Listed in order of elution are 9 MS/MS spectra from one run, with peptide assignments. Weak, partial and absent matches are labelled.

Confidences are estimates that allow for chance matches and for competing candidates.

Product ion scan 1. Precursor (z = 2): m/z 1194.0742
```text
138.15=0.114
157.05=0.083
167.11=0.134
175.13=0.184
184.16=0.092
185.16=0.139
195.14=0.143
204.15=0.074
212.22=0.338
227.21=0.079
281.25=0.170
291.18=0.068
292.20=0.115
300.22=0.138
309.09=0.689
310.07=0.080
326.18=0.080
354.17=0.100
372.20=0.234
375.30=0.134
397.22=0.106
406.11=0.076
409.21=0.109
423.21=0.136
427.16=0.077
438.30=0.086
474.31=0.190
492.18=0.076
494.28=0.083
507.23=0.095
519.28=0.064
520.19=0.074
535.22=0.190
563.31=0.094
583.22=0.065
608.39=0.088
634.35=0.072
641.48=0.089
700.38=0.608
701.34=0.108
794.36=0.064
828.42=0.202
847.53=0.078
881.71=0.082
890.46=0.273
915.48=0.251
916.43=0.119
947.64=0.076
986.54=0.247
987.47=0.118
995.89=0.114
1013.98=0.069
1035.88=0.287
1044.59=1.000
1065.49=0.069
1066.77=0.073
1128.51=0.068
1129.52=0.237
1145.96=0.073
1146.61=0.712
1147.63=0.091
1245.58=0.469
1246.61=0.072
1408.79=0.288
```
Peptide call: ALDPPNPNC[Carbamidomethyl]YVC[Carbamidomethyl]ASKPEVTVR (prob. 99%)
Peak labels:
| m/z | ion |
|---|---|
| 157.05 | a2 or y1-H2O |
| 167.11 | b2-H2O |
| 175.13 | y1 |
| 185.16 | b2 |
| 300.22 | b3 |
| 375.30 | y3 |
| 397.22 | b4 |
| 474.31 | y4 |
| 494.28 | b5 |
| 608.39 | b6 |
| 700.38 | y6 |
| 701.34 | y6 13C |
| 828.42 | y7 |
| 890.46 | y15^2 |
| 915.48 | y8 |
| 916.43 | y8 13C |
| 947.64 | y16^2 |
| 986.54 | y9 |
| 987.47 | y9 13C |
| 995.89 | y17^2 |
| 1044.59 | y18^2 |
| 1128.51 | y10-H2O |
| 1129.52 | y10-NH3 |
| 1146.61 | y10 |
| 1147.63 | y10 13C |
| 1245.58 | y11 |
| 1246.61 | y11 13C |
| 1408.79 | y12 |

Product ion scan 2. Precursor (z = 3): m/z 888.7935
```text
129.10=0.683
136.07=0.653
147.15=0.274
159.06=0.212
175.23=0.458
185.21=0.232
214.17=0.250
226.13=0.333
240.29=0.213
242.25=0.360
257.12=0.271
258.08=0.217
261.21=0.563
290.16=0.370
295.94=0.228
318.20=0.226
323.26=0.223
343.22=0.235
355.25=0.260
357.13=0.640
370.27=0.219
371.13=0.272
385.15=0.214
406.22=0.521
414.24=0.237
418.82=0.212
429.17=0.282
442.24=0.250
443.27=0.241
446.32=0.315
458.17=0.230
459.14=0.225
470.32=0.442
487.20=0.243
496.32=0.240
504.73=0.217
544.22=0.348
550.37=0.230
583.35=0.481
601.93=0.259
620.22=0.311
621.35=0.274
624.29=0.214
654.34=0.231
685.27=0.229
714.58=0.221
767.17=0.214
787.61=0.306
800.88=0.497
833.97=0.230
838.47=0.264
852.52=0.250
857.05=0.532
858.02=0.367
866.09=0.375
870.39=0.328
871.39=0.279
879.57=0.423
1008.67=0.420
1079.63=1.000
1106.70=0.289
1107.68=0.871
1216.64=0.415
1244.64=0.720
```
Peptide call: GQLQRPTGVAVHPSGDIIIADYDNK (prob. 90%)
Peak labels:
| m/z | ion |
|---|---|
| 129.10 | y1-H2O |
| 136.07 | Y immonium |
| 147.15 | y1 |
| 214.17 | b4^2 |
| 261.21 | y2 |
| 504.73 | b10^2 |
| 583.35 | b5 |
| 654.34 | y5 |
| 800.88 | b16^2 |
| 838.47 | y7 or b8 |
| 1008.67 | b10 |
| 1107.68 | b11 |
| 1244.64 | b12 |

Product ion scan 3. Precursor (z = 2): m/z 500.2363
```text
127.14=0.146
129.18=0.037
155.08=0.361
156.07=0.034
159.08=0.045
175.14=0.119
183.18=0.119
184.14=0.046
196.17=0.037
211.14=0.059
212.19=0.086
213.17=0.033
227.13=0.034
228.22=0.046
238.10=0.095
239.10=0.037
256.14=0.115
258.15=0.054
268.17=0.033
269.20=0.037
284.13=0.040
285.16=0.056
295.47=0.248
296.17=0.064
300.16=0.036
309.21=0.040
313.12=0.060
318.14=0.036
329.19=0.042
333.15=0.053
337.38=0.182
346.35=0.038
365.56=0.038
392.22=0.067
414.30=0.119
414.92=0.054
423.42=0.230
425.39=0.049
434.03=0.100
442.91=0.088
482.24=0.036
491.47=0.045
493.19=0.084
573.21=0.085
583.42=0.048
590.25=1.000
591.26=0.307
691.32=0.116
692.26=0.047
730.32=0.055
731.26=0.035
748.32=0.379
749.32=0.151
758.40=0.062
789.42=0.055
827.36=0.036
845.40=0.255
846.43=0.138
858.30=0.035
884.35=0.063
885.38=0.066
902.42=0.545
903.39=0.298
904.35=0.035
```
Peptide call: PGPGTPC[Carbamidomethyl]ASR (prob. 99%)
Peak labels:
| m/z | ion |
|---|---|
| 127.14 | a2 |
| 155.08 | b2 |
| 175.14 | y1 |
| 309.21 | b4 |
| 333.15 | y3 |
| 337.38 | y6-H2O^2 |
| 392.22 | b5-H2O |
| 414.30 | y8-H2O^2 |
| 423.42 | y8^2 |
| 442.91 | y9-H2O^2 |
| 493.19 | y4 |
| 573.21 | y5-NH3 |
| 590.25 | y5 |
| 591.26 | y5 13C |
| 691.32 | y6 |
| 692.26 | y6 13C |
| 730.32 | y7-H2O |
| 748.32 | y7 |
| 749.32 | y7 13C |
| 827.36 | y8-H2O |
| 845.40 | y8 |
| 846.43 | y8 13C |
| 884.35 | y9-H2O |
| 885.38 | y9-NH3 |
| 902.42 | y9 |
| 903.39 | y9 13C |

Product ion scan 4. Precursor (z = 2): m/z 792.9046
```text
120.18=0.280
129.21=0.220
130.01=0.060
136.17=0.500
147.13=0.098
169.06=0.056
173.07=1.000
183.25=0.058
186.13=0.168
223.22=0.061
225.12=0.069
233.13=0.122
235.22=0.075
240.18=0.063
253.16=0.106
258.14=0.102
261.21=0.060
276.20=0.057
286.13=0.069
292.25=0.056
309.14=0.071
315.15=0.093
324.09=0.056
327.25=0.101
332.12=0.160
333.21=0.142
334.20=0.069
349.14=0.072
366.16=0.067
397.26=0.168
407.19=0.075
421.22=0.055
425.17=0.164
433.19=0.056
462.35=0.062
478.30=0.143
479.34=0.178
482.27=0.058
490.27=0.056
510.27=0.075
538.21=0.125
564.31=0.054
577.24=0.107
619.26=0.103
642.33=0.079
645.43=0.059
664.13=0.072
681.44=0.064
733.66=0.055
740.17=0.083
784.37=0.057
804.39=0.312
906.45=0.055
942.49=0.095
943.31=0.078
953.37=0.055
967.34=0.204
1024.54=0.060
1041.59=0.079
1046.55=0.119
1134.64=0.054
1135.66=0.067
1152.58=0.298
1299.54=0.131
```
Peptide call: KVVYENAYGQFIGP (prob. 99%)
Peak labels:
| m/z | ion |
|---|---|
| 120.18 | F immonium |
| 136.17 | Y immonium |
| 173.07 | y2 |
| 286.13 | y3 |
| 309.14 | b3-H2O |
| 327.25 | b3 |
| 433.19 | y4 |
| 462.35 | a4 |
| 490.27 | b4 |
| 619.26 | b5 |
| 804.39 | b7 |
| 967.34 | b8 |
| 1024.54 | b9 |
| 1134.64 | b10-H2O |
| 1152.58 | b10 |
| 1299.54 | b11 |

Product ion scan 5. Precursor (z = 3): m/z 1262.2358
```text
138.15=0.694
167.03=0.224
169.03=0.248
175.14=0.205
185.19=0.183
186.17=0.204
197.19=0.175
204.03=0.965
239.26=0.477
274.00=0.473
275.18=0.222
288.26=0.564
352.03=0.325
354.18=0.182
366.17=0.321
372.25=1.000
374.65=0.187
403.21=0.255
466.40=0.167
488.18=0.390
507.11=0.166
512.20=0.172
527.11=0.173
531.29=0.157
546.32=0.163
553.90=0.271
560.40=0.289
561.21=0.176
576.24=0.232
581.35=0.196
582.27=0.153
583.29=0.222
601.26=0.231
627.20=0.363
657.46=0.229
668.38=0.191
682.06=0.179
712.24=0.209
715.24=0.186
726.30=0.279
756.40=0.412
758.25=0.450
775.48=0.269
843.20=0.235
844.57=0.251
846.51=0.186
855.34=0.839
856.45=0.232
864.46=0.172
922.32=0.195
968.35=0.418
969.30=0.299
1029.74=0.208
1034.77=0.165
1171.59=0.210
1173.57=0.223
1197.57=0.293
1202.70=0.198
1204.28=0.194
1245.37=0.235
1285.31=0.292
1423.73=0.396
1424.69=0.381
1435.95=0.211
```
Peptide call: THLC[Carbamidomethyl]DVEIPGQGPM[Oxidation]C[Carbamidomethyl]ESNSTMPGPSLESPVSTPAGK picked at isotope +1 (prob. 70%); alternatively THLC[Carbamidomethyl]DVEIPGQGPMC[Carbamidomethyl]ESNSTM[Oxidation]PGPSLESPVSTPAGK picked at isotope +1 (prob. 20%)
Peak labels for the first candidate:
| m/z | ion |
|---|---|
| 138.15 | y3^2 |
| 186.17 | y2-H2O |
| 204.03 | y2 |
| 239.26 | b2 |
| 275.18 | y3 |
| 352.03 | b3 |
| 354.18 | y4-H2O |
| 372.25 | y4 |
| 512.20 | b4 |
| 560.40 | y6 |
| 627.20 | b5 |
| 726.30 | b6 |
| 756.40 | y8 |
| 855.34 | b7 |
| 968.35 | b8 |
| 969.30 | b8 13C |
| 1423.73 | y15 |
| 1424.69 | y15 13C |

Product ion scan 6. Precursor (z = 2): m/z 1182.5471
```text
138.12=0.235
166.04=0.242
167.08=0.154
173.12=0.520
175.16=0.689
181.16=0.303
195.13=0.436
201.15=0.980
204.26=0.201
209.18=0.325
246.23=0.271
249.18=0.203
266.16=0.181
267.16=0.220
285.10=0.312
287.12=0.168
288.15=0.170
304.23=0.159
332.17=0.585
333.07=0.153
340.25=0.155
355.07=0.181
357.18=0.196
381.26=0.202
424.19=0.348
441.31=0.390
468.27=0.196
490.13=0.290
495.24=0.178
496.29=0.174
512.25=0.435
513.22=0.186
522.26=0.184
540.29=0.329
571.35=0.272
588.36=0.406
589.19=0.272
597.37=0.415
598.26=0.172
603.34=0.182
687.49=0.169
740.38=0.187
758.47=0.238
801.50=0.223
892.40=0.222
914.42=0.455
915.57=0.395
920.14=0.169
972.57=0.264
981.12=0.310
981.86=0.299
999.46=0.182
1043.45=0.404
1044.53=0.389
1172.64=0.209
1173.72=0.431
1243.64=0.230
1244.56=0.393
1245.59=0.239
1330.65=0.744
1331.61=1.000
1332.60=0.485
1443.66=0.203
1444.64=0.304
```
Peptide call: TVMAHGC[Carbamidomethyl]YLSAEELNVFHER picked at isotope +1 (prob. 99%)
Peak labels:
| m/z | ion |
|---|---|
| 173.12 | a2 |
| 175.16 | y1 |
| 201.15 | b2 |
| 287.12 | y2-NH3 |
| 304.23 | y2 or a3 |
| 332.17 | b3 |
| 424.19 | y3-NH3 |
| 441.31 | y3 |
| 512.25 | a5 |
| 522.26 | b5-H2O |
| 540.29 | b5 |
| 571.35 | y4-NH3 |
| 588.36 | y4 |
| 597.37 | b6 |
| 598.26 | b6 13C |
| 687.49 | y5 |
| 801.50 | y6 |
| 892.40 | a8 |
| 914.42 | y7 |
| 981.12 | y16^2 |
| 1043.45 | y8 |
| 1172.64 | y9 |
| 1243.64 | y10 |
| 1330.65 | y11 |
| 1443.66 | y12 |

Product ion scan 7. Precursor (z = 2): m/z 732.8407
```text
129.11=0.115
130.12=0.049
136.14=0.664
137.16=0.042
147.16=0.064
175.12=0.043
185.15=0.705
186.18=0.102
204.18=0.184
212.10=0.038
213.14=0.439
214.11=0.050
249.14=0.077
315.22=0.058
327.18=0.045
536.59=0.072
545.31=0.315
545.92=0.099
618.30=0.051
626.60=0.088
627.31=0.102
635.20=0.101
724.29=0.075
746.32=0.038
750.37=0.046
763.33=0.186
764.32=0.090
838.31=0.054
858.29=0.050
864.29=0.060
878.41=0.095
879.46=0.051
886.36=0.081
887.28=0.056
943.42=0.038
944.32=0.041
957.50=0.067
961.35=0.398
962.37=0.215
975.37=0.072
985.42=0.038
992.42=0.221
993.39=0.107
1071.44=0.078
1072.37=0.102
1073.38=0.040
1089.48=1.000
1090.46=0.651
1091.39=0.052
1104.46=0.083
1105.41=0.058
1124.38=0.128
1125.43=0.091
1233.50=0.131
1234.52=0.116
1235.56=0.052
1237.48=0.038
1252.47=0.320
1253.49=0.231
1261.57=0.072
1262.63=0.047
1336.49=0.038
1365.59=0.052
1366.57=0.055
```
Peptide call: VLYPNDNFFEGK, carrying a sodium ion in place of a proton (+21.982 Da) at an undetermined site (prob. 90%)
Peak labels:
| m/z | ion |
|---|---|
| 129.11 | y1-H2O |
| 136.14 | Y immonium |
| 147.16 | y1 |
| 185.15 | a2 |
| 204.18 | y2 |
| 213.14 | b2 |
| 315.22 | y3-H2O |
| 545.31 | y9^2 |
| 627.31 | y5 |
| 838.31 | b7 |
| 878.41 | y7 |
| 879.46 | y7 13C |
| 957.50 | a8 |
| 975.37 | y8-NH3 |
| 985.42 | b8 |
| 992.42 | y8 |
| 993.39 | y8 13C |
| 1071.44 | y9-H2O |
| 1072.37 | y9-NH3 |
| 1073.38 | y9-NH3 13C |
| 1089.48 | y9 |
| 1090.46 | y9 13C |
| 1104.46 | a9 |
| 1233.50 | a10 |
| 1252.47 | y10 |
| 1253.49 | y10 13C |
| 1261.57 | b10 |
| 1262.63 | b10 13C |
| 1365.59 | y11 |
| 1366.57 | y11 13C |

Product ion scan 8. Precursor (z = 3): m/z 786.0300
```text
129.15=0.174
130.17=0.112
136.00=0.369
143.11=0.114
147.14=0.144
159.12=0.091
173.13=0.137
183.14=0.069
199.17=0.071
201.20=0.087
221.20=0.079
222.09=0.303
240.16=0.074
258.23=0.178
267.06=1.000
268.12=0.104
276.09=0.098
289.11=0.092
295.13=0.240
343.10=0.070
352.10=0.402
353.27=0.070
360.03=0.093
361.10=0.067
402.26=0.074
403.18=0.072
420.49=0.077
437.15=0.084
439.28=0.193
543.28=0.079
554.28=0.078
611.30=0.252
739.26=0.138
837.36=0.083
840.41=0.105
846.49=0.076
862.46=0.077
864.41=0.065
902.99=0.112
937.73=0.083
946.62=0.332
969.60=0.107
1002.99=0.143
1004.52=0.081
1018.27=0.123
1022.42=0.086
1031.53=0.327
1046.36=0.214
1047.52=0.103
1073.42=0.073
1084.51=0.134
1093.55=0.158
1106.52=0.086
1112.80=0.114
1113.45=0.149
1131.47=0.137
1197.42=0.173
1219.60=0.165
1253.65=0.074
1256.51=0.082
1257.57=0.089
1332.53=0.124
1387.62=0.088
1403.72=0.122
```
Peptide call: MYGISLC[Carbamidomethyl]QAILDETKGDYEK and a sodium ion in place of a proton (+21.982 Da), position not fixed by the fragments (prob. 90%)
Peak labels:
| m/z | ion |
|---|---|
| 129.15 | y1-H2O |
| 136.00 | Y immonium |
| 147.14 | y1 |
| 258.23 | y2-H2O |
| 267.06 | a2 |
| 276.09 | y2 |
| 295.13 | b2 |
| 352.10 | b3 |
| 353.27 | b3 13C |
| 439.28 | y3 |
| 554.28 | y4 |
| 611.30 | y5 |
| 739.26 | y6 |
| 837.36 | y14-H2O^2 |
| 840.41 | y7 |
| 846.49 | y14^2 |
| 864.41 | b15-H2O^2 |
| 902.99 | y15^2 |
| 946.62 | y16^2 |
| 969.60 | y8 |
| 1002.99 | y17^2 |
| 1031.53 | y18^2 |
| 1106.52 | y9 |
| 1113.45 | y19^2 |
| 1219.60 | y10 |
| 1332.53 | y11 |
| 1387.62 | b12 |
| 1403.72 | y12 |

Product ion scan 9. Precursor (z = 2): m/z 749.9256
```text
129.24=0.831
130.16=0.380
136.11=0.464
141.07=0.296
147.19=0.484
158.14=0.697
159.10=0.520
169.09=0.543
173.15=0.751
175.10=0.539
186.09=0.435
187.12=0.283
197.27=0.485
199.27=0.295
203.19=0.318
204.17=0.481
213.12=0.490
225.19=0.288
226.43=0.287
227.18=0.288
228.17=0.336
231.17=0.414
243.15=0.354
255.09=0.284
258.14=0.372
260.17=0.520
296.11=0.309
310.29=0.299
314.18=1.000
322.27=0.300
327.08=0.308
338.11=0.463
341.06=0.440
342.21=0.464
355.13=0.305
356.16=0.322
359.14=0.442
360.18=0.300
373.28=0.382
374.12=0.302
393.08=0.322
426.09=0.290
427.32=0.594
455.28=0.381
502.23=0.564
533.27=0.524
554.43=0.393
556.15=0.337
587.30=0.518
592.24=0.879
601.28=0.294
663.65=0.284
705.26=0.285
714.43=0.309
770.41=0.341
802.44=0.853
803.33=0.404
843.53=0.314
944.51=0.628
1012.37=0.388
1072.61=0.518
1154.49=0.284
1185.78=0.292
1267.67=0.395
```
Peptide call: NAQLQTELVEILK (prob. 99%)
Peak labels:
| m/z | ion |
|---|---|
| 147.19 | y1 |
| 158.14 | a2 |
| 169.09 | b2-NH3 |
| 186.09 | b2 |
| 260.17 | y2 |
| 296.11 | b3-H2O |
| 314.18 | b3 |
| 373.28 | y3 |
| 427.32 | b4 |
| 502.23 | y4 |
| 601.28 | y5 |
| 714.43 | y6 |
| 843.53 | y7 |
| 944.51 | y8 |
| 1072.61 | y9 |
| 1185.78 | y10 |

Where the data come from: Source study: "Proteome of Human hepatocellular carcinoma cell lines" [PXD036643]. The specimen is from Homo sapiens. Proteomic profiling of nine commonly used hepatocellular carcinoma cell lines, with each cell line's digest fractionated by high-pH reversed-phase chromatography into six fractions and analysed by data-dependent LC-MS/MS. The aim is a proteome overview of the cell lines and a spectral library for DIA quantification. The runs here are the six fractions of one replicate of the HCCLM3 cell line. Sample conditions: run type: fraction series; strain: HCCLM3; material: cultured cells; health: hepatocellular carcinoma; medium: DMEM with 10% fetal bovine serum; extract: whole-cell lysate tryptic peptides, high-pH reversed-phase fractionated; fraction: 4. Protease: trypsin. Instrument and fragmentation method: Q Exactive HF, HCD. Fragment masses are of low resolution, good to about 0.5 m/z.